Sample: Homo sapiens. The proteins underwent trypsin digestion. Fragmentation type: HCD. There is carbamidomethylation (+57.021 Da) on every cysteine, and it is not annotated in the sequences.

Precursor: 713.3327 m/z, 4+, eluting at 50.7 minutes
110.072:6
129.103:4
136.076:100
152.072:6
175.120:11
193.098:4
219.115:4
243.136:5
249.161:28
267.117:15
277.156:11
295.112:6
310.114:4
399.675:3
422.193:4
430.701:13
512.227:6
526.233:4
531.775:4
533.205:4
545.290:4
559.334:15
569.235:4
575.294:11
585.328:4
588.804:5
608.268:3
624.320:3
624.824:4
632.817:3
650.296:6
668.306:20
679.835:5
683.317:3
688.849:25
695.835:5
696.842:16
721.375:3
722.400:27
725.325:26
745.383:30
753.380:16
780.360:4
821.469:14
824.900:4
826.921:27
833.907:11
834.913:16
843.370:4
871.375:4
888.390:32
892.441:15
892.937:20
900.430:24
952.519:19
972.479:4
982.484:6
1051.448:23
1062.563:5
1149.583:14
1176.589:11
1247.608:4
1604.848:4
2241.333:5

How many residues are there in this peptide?
Length: 25 residues.

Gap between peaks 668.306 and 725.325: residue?
The residue mass of glycine (G) is 57.021, which matches the gap of 57.019.

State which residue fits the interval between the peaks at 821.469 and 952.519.
The spacing comes out at 131.050. That corresponds to methionine (M), residue mass 131.040.

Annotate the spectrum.
175.120 is y_1, 559.334 is y_5, 722.400 is y_6, 821.469 is y_7, 952.519 is y_8, 545.290 is y_9 2+, 1176.589 is y_10, 588.804 is y_10 2+, 1247.608 is y_11, 624.320 is y_11 2+, 688.849 is y_12 2+, 745.383 is y_13 2+, 826.921 is y_14 2+, 900.430 is y_15 2+, 780.360 is y_20 3+, 310.114 is b_3, 569.235 is b_6, 668.306 is b_7, 725.325 is b_8, 888.390 is b_9, 1051.448 is b_10, 526.233 is b_10 2+, 679.835 is y_12-H2O 2+, 650.296 is b_7-H2O, 243.136 is int. IE, 249.161 is int. YI-CO, 277.156 is int. YI, 110.072 is imm H, 136.076 is imm Y, 624.824 is y_11 2+ iso1

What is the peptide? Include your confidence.
GDHTTGVGYYM(ox)YIEASHMVYGQKAR
Estimated probability: 99%
Other possibilities: none in contention

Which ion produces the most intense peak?
m/z 136.076 represents imm Y, namely the immonium ion of tyrosine.